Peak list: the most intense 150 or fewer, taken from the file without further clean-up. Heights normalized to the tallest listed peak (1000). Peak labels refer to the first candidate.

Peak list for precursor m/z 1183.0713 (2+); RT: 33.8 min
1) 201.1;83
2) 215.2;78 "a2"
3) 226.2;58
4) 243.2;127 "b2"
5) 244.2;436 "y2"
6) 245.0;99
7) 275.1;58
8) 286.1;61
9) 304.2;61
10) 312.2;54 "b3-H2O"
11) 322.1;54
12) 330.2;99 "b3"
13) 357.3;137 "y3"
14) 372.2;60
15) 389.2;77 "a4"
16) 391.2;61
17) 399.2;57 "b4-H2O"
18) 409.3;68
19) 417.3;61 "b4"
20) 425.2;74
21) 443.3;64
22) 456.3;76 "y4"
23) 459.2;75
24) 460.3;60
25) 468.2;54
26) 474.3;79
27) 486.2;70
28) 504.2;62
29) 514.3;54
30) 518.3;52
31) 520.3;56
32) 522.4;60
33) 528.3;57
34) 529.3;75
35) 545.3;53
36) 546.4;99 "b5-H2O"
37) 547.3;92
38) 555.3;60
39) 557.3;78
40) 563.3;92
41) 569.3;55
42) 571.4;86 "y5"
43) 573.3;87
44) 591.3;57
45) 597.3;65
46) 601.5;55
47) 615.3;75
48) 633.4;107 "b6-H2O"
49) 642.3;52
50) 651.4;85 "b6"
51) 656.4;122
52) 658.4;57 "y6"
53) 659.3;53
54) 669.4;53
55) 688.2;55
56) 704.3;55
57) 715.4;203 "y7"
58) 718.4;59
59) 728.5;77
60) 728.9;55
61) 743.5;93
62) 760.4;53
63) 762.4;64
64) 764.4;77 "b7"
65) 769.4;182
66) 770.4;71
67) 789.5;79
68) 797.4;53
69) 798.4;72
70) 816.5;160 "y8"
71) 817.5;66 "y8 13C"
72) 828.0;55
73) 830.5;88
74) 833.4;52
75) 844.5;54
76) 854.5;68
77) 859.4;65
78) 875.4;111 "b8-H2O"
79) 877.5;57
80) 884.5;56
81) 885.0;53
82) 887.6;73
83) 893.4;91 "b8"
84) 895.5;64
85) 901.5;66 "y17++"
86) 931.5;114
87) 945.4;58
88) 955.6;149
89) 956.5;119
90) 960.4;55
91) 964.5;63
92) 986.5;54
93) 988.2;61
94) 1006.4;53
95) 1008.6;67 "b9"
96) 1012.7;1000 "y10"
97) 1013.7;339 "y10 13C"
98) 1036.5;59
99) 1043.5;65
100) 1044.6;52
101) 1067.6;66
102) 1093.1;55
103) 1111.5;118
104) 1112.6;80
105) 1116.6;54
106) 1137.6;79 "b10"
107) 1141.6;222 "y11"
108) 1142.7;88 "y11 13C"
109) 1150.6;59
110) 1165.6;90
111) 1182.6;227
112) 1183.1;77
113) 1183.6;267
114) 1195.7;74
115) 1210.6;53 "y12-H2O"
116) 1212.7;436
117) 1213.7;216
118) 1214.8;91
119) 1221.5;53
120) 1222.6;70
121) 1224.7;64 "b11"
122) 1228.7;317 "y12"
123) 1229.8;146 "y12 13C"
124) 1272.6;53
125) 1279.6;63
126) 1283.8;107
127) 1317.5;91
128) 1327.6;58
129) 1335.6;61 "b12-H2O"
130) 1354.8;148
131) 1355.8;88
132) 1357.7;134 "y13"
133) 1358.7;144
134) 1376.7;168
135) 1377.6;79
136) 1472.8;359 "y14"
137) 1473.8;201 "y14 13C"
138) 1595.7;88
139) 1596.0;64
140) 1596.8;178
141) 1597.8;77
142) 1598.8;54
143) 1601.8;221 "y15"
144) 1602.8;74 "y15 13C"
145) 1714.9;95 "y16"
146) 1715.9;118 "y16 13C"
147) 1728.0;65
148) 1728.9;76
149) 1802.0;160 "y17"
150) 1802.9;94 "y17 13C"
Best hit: LESSFSLEDESEPVTGSDVLPK
P(correct): 99%
Explained intensity: 42% | Bonds covered: 18 of 21 | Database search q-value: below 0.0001 | From protein: Chromosome segregation ATPase-like protein (Nmar_0754, A9A4G1) | Position in protein: 52-73 | Measured neutral mass: 2364.128 Da | Order taken from the database: L1-E2, P13-V14, P21-K22

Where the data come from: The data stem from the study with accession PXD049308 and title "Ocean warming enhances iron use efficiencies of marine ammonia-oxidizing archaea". The sample was sourced from Nitrosopumilus maritimus SCM1. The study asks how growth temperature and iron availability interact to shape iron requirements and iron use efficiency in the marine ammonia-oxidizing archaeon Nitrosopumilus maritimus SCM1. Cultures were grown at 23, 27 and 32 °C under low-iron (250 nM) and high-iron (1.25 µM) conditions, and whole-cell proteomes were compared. Conditions of this sample: strain: SCM1; material: whole cells; medium: trace metal clean medium with 1 mM ammonia. The peptides come from proteins digested with trypsin. What were the spectra measured on? Orbitrap Fusion. MS2 resolution: low (0.5 m/z tolerance).